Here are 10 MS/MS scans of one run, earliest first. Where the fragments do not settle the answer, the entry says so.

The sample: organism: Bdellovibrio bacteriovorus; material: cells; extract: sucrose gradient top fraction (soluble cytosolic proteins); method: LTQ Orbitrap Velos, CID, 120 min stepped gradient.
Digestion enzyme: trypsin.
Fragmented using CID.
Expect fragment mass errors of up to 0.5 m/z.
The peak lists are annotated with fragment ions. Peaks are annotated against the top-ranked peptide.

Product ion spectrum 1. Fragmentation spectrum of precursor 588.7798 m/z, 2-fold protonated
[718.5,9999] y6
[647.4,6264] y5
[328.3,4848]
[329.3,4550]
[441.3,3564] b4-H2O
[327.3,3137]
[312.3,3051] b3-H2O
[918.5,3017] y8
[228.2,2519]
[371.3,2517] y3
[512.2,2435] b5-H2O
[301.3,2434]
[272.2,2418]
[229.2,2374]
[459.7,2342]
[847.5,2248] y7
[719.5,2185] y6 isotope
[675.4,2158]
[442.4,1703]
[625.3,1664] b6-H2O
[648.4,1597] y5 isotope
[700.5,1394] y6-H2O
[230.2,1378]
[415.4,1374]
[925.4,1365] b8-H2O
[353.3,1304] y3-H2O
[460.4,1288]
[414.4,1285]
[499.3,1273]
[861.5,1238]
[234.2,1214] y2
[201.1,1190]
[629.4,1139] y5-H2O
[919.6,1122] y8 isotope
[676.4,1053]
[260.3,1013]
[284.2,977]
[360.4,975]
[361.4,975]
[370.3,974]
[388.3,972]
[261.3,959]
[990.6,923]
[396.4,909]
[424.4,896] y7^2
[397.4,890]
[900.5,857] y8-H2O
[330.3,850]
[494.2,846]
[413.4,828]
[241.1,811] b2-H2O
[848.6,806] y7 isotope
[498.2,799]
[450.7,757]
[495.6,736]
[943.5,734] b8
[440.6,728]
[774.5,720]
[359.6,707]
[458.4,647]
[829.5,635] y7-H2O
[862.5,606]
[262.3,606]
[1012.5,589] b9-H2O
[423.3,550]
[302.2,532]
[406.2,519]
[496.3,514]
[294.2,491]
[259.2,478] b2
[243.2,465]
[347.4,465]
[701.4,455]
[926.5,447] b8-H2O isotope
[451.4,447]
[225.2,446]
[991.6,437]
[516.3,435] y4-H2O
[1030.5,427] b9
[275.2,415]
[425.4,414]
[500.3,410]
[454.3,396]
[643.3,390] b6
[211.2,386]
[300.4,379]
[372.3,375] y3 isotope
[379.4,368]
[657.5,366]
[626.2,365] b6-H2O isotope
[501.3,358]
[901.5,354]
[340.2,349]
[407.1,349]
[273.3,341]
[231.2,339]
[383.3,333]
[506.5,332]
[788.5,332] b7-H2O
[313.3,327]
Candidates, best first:
1. EEAEALYHSK 98%
Formula: C51H77N13O19
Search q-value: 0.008

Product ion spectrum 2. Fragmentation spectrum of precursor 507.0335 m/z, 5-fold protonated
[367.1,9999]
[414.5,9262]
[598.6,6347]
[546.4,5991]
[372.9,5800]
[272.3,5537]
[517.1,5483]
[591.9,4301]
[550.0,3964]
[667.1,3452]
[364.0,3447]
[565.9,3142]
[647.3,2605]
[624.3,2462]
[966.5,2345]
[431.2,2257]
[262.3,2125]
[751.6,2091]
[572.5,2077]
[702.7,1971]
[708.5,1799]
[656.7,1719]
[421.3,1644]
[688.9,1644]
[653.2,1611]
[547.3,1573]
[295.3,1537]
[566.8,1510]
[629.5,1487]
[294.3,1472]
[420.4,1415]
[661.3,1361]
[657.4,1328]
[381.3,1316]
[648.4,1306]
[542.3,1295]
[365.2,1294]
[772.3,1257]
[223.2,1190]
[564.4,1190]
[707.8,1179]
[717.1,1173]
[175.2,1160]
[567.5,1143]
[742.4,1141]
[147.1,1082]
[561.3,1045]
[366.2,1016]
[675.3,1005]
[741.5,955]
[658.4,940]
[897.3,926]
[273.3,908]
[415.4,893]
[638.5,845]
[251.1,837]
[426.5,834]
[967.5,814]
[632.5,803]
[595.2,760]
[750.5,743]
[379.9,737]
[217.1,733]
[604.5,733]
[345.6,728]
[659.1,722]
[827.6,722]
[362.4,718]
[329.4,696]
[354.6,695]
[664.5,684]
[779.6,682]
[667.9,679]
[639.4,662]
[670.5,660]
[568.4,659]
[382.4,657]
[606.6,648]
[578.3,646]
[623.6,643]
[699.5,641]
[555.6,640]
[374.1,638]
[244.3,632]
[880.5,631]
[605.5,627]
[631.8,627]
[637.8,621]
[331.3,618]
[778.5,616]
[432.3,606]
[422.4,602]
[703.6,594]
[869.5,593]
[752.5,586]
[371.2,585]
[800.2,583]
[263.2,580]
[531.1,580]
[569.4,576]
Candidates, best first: no reliable match

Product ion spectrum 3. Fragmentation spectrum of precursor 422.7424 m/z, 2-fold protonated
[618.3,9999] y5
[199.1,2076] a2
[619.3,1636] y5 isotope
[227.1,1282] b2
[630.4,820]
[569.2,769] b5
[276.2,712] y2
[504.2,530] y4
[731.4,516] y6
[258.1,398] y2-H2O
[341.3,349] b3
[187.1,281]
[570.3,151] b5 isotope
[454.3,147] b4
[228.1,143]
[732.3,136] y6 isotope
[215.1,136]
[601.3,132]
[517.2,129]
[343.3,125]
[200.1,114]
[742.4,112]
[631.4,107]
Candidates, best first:
1. LINIDEK 90%
Formula: C37H65N9O13
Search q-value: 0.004

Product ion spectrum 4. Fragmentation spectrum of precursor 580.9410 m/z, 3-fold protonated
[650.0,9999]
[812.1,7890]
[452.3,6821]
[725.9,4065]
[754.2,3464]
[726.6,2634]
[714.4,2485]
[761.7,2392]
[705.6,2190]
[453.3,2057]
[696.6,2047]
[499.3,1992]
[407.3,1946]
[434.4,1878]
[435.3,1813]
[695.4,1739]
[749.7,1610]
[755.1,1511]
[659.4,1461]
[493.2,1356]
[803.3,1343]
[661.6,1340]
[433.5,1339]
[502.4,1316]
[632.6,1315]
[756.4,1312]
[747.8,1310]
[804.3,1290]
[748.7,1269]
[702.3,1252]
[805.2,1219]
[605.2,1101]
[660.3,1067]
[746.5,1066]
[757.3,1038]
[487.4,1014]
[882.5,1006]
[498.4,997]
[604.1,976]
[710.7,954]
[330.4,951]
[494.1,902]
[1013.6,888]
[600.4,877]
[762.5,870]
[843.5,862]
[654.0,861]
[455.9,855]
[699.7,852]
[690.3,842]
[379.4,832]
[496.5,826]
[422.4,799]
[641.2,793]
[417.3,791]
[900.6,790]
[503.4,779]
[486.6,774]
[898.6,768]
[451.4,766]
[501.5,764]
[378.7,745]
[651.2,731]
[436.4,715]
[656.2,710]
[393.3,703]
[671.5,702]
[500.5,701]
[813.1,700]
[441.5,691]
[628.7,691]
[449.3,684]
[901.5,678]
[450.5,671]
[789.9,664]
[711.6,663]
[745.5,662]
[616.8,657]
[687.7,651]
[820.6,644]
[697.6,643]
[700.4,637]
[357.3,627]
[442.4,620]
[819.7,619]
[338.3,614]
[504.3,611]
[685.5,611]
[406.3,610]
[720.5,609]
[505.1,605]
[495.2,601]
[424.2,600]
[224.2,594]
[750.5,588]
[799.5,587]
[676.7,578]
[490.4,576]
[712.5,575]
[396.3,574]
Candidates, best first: not identified

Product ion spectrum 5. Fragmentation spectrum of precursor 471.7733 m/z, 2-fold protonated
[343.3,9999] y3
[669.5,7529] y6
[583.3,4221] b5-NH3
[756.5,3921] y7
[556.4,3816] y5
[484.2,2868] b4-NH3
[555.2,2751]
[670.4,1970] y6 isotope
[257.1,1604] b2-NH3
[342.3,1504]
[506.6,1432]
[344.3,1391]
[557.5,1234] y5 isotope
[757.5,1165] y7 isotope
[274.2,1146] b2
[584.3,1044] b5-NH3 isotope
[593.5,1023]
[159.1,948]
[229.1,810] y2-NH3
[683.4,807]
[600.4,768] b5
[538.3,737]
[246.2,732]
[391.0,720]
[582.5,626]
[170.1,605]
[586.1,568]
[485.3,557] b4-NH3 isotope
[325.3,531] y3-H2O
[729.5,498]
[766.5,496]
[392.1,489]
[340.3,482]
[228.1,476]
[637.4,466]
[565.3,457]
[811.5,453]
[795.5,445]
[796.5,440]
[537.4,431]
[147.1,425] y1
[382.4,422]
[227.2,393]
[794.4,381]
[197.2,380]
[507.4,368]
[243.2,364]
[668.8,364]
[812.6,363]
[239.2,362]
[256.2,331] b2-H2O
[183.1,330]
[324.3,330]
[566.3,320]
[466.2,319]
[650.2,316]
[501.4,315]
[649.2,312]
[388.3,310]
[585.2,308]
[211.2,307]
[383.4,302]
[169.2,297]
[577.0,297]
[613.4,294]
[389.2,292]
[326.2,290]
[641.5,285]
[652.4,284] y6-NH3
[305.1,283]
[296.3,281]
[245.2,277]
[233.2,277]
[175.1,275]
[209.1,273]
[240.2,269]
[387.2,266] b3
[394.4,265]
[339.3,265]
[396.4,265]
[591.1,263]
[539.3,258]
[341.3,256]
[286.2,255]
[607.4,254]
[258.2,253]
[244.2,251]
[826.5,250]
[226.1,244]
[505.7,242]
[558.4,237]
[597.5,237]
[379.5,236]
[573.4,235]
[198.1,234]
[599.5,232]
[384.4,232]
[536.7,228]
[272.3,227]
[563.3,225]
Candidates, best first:
1. WSLNVPVK 98%
Formula: C45H71N11O11
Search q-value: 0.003

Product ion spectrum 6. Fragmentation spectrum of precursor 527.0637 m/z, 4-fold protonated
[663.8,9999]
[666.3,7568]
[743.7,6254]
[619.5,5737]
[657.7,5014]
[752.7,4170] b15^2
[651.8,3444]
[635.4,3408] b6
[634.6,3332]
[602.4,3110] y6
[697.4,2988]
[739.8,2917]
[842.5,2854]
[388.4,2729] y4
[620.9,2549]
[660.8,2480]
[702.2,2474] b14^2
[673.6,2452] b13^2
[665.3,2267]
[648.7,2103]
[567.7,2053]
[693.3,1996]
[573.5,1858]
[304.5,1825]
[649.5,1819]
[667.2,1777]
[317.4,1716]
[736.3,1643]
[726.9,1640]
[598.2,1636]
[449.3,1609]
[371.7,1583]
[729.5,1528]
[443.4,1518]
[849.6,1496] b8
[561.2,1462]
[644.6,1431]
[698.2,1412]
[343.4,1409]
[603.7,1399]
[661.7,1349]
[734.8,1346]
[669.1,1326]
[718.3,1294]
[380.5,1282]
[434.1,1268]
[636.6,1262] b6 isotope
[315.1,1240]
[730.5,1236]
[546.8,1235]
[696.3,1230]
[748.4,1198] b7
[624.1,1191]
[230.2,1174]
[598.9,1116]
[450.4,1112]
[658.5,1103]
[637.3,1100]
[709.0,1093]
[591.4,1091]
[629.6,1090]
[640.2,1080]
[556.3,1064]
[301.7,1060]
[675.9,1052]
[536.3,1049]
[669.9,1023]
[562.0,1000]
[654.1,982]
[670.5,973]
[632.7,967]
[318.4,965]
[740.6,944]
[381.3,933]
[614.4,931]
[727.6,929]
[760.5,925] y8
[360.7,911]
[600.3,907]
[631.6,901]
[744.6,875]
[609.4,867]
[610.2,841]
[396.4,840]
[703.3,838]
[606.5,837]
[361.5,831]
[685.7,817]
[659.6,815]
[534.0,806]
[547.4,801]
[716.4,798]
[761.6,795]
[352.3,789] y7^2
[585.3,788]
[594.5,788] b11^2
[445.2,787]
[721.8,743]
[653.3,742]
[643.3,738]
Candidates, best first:
1. VGDHLILTKPLGTGTLTAGLK 70%

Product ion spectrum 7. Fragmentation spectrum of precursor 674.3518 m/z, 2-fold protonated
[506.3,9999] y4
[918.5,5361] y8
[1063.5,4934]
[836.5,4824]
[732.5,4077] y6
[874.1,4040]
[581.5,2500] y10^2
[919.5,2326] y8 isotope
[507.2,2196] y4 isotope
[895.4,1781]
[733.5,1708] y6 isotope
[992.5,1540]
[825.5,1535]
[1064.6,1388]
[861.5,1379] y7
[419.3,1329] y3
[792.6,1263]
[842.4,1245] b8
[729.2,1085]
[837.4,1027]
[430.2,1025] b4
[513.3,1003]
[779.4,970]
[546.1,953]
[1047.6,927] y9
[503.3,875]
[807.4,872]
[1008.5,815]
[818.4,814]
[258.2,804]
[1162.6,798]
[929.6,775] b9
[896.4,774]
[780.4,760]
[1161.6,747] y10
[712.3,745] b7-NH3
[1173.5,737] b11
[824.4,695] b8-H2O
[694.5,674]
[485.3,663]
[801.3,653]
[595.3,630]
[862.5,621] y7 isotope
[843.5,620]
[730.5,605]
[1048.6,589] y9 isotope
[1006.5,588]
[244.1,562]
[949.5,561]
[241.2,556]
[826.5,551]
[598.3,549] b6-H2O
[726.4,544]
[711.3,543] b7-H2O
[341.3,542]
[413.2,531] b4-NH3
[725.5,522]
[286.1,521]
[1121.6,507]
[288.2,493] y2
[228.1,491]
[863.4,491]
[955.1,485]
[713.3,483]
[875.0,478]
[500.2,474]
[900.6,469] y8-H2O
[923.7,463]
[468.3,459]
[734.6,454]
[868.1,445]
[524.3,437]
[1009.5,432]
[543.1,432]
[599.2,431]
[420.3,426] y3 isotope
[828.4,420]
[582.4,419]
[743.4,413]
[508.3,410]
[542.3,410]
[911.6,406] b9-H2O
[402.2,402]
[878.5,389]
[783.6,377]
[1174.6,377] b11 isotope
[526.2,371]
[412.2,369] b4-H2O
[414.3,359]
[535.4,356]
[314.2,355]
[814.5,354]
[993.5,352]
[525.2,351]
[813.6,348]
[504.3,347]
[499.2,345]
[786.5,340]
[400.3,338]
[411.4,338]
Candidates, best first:
1. VSNEGELISMIR 98%
Formula: C56H98N16O20S
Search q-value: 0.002

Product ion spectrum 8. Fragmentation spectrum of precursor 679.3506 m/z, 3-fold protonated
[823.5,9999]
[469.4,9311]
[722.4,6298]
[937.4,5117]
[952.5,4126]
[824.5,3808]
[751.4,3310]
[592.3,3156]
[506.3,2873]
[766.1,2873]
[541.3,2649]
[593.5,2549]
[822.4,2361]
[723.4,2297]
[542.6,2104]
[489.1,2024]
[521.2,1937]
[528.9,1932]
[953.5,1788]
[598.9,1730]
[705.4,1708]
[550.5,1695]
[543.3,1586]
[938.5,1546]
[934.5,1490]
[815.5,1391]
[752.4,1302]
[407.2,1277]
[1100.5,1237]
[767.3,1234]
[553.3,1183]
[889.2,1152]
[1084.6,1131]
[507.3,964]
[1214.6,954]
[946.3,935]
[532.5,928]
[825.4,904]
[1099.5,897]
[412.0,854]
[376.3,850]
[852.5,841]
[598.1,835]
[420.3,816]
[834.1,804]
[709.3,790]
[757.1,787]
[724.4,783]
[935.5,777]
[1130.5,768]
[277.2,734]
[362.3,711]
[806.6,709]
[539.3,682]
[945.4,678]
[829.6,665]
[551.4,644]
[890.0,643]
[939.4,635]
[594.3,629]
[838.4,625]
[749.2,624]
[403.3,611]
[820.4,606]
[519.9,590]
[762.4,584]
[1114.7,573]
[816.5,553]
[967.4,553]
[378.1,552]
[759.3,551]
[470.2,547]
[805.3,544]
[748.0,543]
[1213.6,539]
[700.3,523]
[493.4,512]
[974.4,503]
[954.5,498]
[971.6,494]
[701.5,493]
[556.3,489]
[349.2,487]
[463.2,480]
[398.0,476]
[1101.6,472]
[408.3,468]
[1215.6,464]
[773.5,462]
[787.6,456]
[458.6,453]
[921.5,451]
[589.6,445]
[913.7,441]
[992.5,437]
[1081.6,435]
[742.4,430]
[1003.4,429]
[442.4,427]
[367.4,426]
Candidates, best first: no peptide assigned

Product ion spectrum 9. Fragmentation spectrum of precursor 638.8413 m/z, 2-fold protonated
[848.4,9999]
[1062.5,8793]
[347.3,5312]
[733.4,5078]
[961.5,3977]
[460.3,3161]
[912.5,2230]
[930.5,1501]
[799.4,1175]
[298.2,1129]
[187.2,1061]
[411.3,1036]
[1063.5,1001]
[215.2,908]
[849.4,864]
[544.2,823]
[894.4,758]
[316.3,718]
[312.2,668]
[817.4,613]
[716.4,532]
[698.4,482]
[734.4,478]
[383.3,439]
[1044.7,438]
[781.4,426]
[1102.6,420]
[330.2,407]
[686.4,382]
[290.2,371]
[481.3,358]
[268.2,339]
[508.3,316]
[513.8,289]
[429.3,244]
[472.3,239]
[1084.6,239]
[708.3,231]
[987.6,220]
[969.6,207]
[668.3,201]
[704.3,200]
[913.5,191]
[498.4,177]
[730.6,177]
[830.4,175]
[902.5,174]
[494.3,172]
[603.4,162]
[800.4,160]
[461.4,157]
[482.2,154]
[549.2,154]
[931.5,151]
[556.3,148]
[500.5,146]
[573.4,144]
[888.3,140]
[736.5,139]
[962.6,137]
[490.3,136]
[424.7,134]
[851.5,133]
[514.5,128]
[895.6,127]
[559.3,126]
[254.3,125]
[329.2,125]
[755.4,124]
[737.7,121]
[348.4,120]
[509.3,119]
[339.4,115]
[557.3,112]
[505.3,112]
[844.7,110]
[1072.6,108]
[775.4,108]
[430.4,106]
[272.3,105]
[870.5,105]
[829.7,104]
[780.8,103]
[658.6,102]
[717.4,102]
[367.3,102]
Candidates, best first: unassigned

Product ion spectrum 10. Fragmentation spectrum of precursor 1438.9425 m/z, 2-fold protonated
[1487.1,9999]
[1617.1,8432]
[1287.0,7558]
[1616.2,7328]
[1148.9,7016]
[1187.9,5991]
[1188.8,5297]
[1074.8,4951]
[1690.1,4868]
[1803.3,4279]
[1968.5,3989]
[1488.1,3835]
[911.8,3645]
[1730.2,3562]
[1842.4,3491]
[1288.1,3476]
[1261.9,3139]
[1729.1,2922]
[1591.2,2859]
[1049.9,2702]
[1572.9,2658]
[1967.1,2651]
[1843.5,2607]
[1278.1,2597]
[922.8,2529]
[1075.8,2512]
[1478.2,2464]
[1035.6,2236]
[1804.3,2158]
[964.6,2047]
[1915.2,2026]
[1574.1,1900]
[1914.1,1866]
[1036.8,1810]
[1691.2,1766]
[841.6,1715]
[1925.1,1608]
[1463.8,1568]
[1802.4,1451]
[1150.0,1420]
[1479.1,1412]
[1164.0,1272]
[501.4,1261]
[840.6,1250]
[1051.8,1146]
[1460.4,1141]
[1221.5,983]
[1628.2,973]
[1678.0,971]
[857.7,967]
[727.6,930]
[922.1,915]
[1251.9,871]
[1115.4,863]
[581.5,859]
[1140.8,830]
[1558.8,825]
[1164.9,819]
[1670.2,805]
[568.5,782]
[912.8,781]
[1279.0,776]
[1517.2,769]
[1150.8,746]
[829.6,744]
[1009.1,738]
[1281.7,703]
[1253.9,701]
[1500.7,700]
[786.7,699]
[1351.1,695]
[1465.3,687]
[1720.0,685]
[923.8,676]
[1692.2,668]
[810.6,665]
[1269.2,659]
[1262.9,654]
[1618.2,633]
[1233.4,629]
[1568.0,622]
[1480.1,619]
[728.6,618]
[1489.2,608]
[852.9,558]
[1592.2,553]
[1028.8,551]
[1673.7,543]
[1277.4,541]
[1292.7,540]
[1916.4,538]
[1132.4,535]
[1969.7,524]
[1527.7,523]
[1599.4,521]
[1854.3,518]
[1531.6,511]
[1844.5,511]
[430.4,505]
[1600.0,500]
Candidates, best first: no confident match